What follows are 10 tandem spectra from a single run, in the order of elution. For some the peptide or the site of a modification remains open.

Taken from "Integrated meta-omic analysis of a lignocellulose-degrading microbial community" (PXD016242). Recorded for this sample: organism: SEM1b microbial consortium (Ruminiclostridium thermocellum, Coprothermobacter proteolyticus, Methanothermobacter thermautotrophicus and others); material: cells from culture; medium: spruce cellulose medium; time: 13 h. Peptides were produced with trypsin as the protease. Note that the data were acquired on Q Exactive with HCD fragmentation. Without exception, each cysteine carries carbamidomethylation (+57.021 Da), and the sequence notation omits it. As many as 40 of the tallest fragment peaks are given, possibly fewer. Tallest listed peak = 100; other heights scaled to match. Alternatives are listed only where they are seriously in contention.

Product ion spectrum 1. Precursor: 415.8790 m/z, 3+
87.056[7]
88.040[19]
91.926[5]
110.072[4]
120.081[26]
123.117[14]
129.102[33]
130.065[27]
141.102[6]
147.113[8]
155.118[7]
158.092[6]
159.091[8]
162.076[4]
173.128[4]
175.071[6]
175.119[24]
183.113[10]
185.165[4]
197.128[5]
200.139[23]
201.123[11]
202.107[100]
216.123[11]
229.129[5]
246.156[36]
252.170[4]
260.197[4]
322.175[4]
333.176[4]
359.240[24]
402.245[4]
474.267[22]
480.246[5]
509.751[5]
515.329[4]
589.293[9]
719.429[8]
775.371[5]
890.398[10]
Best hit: NIKDWDDLAR [99%]
Elemental formula: C54H84N16O18
Theoretical neutral mass: 1244.6149 Da
Assignments:
* 87.056 = a1
* 88.040 = imm D
* 158.092 = y1-NH3
* 159.091 = imm W
* 175.119 = y1
* 200.139 = a2
* 229.129 = y2-NH3
* 246.156 = y2
* 359.240 = y3
* 474.267 = y4
* 509.751 = y8++
* 589.293 = y5
* 775.371 = y6
* 890.398 = y7

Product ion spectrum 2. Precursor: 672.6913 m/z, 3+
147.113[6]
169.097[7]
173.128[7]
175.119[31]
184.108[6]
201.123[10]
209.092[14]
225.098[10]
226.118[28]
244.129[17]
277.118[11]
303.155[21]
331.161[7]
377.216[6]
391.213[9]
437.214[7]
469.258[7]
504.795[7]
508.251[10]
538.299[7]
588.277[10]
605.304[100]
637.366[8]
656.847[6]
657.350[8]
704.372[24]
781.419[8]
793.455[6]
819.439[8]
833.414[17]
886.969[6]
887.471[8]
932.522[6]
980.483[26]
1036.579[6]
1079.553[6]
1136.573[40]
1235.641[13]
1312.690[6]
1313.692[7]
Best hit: DKSLLSHVGVFQ(deam)VPAFDR [99%]
Elemental formula: C92H142N24O27
Theoretical neutral mass: 2015.0476 Da
Assignments:
* 169.097 = int. PA
* 173.128 = int. SL-CO
* 175.119 = y1
* 201.123 = int. SL
* 225.098 = int. SH
* 226.118 = b2-H2O
* 244.129 = b2
* 277.118 = int. FQ(deam)
* 303.155 = y5++
* 331.161 = b3
* 391.213 = b7++
* 437.214 = y3
* 469.258 = b9++
* 508.251 = y4
* 588.277 = y5-NH3
* 605.304 = y5
* 656.847 = b12++
* 657.350 = b12++ isotope
* 704.372 = y6
* 781.419 = b7
* 833.414 = y7
* 886.969 = y16++
* 887.471 = y16++ isotope
* 980.483 = y8
* 1036.579 = b10
* 1079.553 = y9
* 1136.573 = y10
* 1235.641 = y11
* 1312.690 = b12
* 1313.692 = b12 isotope

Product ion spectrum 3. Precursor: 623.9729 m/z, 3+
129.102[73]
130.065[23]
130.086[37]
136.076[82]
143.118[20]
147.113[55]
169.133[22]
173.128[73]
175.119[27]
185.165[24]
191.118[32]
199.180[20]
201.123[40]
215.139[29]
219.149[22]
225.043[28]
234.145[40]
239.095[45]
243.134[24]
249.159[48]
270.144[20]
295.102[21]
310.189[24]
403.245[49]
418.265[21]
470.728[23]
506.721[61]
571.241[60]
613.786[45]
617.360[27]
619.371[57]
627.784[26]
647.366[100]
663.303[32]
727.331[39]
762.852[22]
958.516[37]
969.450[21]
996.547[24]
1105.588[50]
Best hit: VFRPFPVDELAQALSK with an iron(III) ion in place of three protons (+52.911 Da) (unlocalised) [40%]
Assignments:
* 129.102 = y1-H2O
* 130.086 = y1-NH3
* 147.113 = y1
* 201.123 = y4-NH3++
* 219.149 = a2
* 234.145 = y2
* 403.245 = b3
* 418.265 = y4
* 617.360 = y6
* 619.371 = a5
* 647.366 = b5
* 958.516 = b8

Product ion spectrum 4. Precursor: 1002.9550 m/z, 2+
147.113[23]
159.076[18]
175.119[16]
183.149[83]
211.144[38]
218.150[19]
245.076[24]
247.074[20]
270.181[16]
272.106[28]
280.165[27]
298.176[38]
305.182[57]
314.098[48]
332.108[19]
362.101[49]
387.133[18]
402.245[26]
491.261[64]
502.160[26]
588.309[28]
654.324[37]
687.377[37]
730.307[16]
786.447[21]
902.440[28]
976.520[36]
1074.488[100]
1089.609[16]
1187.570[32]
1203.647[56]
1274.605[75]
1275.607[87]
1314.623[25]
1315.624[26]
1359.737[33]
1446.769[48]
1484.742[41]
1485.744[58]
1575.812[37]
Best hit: GTMDDPISIGDTFYWSAK isolated at M+1 [99%]
Elemental formula: C90H130N20O30S
Theoretical neutral mass: 2002.8982 Da
Assignments:
* 147.113 = y1
* 159.076 = b2
* 218.150 = y2
* 272.106 = b3-H2O
* 280.165 = int. PIS-H2O
* 298.176 = int. PIS
* 305.182 = y3
* 362.101 = int. MDD
* 387.133 = b4-H2O
* 491.261 = y4
* 502.160 = b5-H2O
* 654.324 = y5
* 730.307 = b7
* 902.440 = y7
* 1074.488 = y9
* 1187.570 = y10
* 1274.605 = y11
* 1275.607 = y11 isotope
* 1484.742 = y13
* 1485.744 = y13 isotope

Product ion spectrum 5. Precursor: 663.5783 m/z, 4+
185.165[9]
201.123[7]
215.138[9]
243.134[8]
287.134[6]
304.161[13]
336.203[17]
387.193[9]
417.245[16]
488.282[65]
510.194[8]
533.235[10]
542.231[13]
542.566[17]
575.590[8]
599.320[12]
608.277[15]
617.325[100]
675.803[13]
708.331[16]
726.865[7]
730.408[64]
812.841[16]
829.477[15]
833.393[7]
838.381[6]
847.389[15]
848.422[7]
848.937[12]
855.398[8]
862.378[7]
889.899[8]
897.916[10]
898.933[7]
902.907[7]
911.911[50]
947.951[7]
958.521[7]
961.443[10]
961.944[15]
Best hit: VVHGGEEFTGSVLITEEVIEALER, carrying a calcium ion in place of two protons (+37.947 Da) at an undetermined site [90%]
Assignments:
* 215.138 = int. IT
* 243.134 = int. IE
* 287.134 = y2-NH3
* 304.161 = y2
* 336.203 = b3
* 417.245 = y3
* 488.282 = y4
* 599.320 = y5-H2O
* 617.325 = y5
* 708.331 = b7
* 726.865 = y12++
* 730.408 = y6
* 829.477 = y7
* 838.381 = b16-H2O++
* 847.389 = b16++
* 848.422 = y15++
* 855.398 = b8
* 902.907 = b17-H2O++
* 911.911 = b17++
* 958.521 = y8
* 961.443 = b18++
* 961.944 = b18++ isotope

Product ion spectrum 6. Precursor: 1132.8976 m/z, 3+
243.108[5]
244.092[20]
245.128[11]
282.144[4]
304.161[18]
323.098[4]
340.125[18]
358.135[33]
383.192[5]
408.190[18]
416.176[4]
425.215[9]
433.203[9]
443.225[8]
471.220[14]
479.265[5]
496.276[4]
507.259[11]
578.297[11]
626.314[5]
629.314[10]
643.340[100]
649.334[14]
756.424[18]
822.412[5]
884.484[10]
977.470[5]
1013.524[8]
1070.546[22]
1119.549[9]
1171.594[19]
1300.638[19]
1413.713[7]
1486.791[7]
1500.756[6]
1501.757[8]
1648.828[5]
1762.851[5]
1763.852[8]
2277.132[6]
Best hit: ENNIPFYVAAPTTTIDFSIETGEQIPIEER isolated at M+2 [99%]
Elemental formula: C152H232N36O52
Theoretical neutral mass: 3393.6616 Da
Assignments:
* 244.092 = b2
* 245.128 = int. PF
* 304.161 = y2
* 340.125 = b3-H2O
* 358.135 = b3
* 408.190 = int. PFY
* 416.176 = y3-NH3
* 433.203 = y3
* 443.225 = a4
* 471.220 = b4
* 507.259 = int. PFYV
* 578.297 = int. PFYVA
* 626.314 = y5-NH3
* 629.314 = int. PTTTID
* 643.340 = y5
* 649.334 = int. PFYVAA
* 756.424 = y6
* 884.484 = y7
* 977.470 = b8
* 1013.524 = y8
* 1070.546 = y9
* 1119.549 = b10
* 1171.594 = y10
* 1300.638 = y11
* 1413.713 = y12
* 1500.756 = y13
* 1501.757 = y13 isotope
* 1762.851 = y15
* 1763.852 = y15 isotope

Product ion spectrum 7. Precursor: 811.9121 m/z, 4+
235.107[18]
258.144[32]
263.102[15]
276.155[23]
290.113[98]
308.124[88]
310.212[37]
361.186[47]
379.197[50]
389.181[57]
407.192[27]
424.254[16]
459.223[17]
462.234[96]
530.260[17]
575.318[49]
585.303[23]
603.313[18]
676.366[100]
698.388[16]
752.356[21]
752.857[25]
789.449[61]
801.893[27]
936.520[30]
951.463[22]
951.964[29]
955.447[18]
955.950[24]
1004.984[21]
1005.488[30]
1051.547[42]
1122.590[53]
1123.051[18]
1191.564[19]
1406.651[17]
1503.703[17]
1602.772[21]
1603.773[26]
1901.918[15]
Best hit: YGSVPVINGLSDEEHPSQVLADFLTIWEK isolated at M+1 [90%]
Elemental formula: C148H223N35O47
Theoretical neutral mass: 3242.6136 Da
Assignments:
* 235.107 = int. DF-CO
* 258.144 = y2-H2O
* 263.102 = int. DF
* 276.155 = y2
* 290.113 = b3-H2O
* 308.124 = b3
* 310.212 = int. PVI
* 379.197 = a4
* 389.181 = b4-H2O
* 407.192 = b4
* 424.254 = int. PVIN
* 462.234 = y3
* 530.260 = int. TIWE
* 575.318 = y4
* 585.303 = b6-H2O
* 603.313 = b6
* 676.366 = y5
* 698.388 = b7-H2O
* 789.449 = y6
* 936.520 = y7
* 955.447 = b18++
* 955.950 = b18++ isotope
* 1004.984 = b19++
* 1005.488 = b19++ isotope
* 1051.547 = y8
* 1122.590 = y9

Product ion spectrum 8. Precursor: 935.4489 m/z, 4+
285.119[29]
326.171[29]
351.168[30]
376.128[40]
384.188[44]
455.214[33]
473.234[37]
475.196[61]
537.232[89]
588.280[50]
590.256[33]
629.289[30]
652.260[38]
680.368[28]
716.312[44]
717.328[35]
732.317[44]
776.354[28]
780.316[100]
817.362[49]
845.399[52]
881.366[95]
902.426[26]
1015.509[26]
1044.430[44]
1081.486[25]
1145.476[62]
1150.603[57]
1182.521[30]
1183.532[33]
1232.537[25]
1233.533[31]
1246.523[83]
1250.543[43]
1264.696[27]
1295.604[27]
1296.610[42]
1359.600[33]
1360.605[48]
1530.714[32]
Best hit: NTCVLFGDGSGAALLGPVEEGYGIITTYTGADGEM(ox)GK isolated at M+2 [90%]
Elemental formula: C161H250N40O58S2
Theoretical neutral mass: 3735.7284 Da
Assignments:
* 326.171 = int. PVE
* 351.168 = y3
* 376.128 = b3
* 455.214 = int. PVEE
* 473.234 = y5-CH4SO
* 475.196 = b4
* 537.232 = y5
* 588.280 = b5
* 652.260 = y6
* 780.316 = y8
* 817.362 = y9-CH4SO
* 881.366 = y9
* 1044.430 = y10
* 1145.476 = y11
* 1182.521 = y12-CH4SO
* 1183.532 = y12-CH4SO isotope
* 1232.537 = b13-H2O
* 1233.533 = b13-H2O isotope
* 1246.523 = y12
* 1250.543 = b13
* 1295.604 = y13-CH4SO
* 1296.610 = y13-CH4SO isotope
* 1359.600 = y13
* 1360.605 = y13 isotope

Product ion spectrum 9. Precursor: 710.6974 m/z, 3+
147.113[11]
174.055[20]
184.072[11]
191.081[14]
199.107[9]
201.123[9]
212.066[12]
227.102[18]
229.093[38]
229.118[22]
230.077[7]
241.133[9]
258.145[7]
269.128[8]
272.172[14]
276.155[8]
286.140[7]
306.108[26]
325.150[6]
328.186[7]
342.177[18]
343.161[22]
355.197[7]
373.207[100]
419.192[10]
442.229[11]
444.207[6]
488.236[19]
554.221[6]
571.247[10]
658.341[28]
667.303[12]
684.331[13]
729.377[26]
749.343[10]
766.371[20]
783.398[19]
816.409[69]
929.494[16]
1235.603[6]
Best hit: NNINDLVIDW(kyn)LSAGLDPEK [85%]
Elemental formula: C93H148N24O33
Theoretical neutral mass: 2129.0641 Da
Assignments:
* 147.113 = y1
* 199.107 = int. PE-CO
* 201.123 = int. LS
* 212.066 = b2-NH3
* 227.102 = int. PE
* 229.093 = b2
* 229.118 = int. DL
* 230.077 = int. ND
* 258.145 = y2-H2O
* 276.155 = y2
* 286.140 = int. GLD
* 306.108 = int. DW(kyn)
* 325.150 = b3-NH3
* 328.186 = int. DLV
* 342.177 = b3
* 343.161 = int. IND
* 355.197 = y3-H2O
* 373.207 = y3
* 419.192 = int. IDW(kyn)
* 442.229 = int. NDLV
* 488.236 = y4
* 554.221 = b5-NH3
* 571.247 = b5
* 658.341 = y6
* 667.303 = b6-NH3
* 684.331 = b6
* 729.377 = y7
* 766.371 = b7-NH3
* 783.398 = b7
* 816.409 = y8
* 929.494 = y9

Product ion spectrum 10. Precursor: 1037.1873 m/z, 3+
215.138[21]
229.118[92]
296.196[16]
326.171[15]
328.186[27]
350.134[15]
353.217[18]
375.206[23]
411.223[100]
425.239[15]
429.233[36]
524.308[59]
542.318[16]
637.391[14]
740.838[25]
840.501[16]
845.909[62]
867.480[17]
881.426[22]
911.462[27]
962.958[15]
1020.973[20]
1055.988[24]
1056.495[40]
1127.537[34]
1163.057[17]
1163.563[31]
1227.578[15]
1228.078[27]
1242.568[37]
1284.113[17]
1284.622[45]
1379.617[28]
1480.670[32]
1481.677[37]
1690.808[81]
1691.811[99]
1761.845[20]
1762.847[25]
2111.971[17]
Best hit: DIVTILETLADYAPITHDTDMLTEYVR isolated at M+1 [99%]
Elemental formula: C138H218N32O47S
Theoretical neutral mass: 3107.5373 Da
Assignments:
* 215.138 = int. TI
* 229.118 = b2
* 328.186 = b3
* 350.134 = int. ADY
* 411.223 = b4-H2O
* 429.233 = b4
* 524.308 = b5-H2O
* 542.318 = b5
* 637.391 = b6-H2O
* 740.838 = y12++
* 845.909 = y14++
* 867.480 = b8-H2O
* 881.426 = y15++
* 911.462 = y7
* 962.958 = y16++
* 1055.988 = y18++
* 1056.495 = y18++ isotope
* 1127.537 = y9
* 1163.057 = y20++
* 1163.563 = y20++ isotope
* 1227.578 = y21++
* 1228.078 = y21++ isotope
* 1242.568 = y10
* 1284.113 = y22++
* 1284.622 = y22++ isotope
* 1379.617 = y11
* 1480.670 = y12
* 1481.677 = y12 isotope
* 1690.808 = y14
* 1691.811 = y14 isotope
* 1761.845 = y15
* 1762.847 = y15 isotope